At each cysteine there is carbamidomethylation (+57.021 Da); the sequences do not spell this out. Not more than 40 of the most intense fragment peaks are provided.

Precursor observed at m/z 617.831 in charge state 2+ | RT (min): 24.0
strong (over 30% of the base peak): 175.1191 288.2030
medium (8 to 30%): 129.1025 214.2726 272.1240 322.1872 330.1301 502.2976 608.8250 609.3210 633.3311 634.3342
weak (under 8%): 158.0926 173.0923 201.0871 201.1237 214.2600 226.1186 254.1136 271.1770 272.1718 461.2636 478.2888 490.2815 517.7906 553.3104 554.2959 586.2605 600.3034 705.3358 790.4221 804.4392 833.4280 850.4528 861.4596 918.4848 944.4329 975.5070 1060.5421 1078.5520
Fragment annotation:
175.1191 → y1
478.2888 → y3
850.4528 → y6
517.7906 → y8(2+)
553.3104 → y9(2+)
201.0871 → b2
272.1240 → b3
1060.5421 → b9
158.0926 → y1-17
461.2636 → y3-17
705.3358 → y5-17
833.4280 → y6-17
254.1136 → b3-18
173.0923 → a2
608.8250 → parent-18(2+)
609.3210 → parent-17(2+)
ID: EAALKEDFRR (prob. 99%)
Modifications: none
Elemental formula: C53H87N17O17
Calculated mass: 1233.6466 Da
Matched intensity: 36%
Cleavages seen: 6 of 9
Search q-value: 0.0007
Protein: SUN domain-containing protein 2 (SUN2, Q9UH99)
Protein positions: 340-349
Taxon: Homo sapiens
Measured neutral mass: 1233.647 Da
Residues whose order the peaks leave open: K5-D7, F8-R9

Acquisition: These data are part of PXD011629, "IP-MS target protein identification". Recorded for this sample: material: SDS-PAGE gel band of immunoprecipitate; treatment: immunoprecipitation with monoclonal antibody; extract: antibody pull-down, in-gel digest. Peptides were generated by digestion with trypsin. Fragmentation mode: HCD.